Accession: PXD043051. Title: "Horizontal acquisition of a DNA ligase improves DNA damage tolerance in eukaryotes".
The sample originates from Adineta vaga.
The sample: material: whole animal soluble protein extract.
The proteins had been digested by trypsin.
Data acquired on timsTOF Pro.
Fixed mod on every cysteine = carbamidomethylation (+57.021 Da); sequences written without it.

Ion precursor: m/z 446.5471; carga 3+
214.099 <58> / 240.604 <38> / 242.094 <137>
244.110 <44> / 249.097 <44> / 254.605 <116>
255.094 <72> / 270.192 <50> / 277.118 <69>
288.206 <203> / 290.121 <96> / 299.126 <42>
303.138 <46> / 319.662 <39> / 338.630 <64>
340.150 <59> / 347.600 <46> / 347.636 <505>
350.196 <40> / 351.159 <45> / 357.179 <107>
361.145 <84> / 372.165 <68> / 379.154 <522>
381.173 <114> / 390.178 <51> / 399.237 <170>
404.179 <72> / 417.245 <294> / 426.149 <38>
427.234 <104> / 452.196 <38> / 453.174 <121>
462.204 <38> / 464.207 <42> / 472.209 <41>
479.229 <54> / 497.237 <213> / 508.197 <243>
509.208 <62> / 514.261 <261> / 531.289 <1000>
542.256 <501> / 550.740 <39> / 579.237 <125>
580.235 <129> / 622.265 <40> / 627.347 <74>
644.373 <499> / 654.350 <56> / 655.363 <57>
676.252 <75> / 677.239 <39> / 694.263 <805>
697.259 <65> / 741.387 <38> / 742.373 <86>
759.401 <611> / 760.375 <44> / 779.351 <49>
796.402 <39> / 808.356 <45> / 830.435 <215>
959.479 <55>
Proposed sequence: unidentified
Neutral mass: 1336.619 Da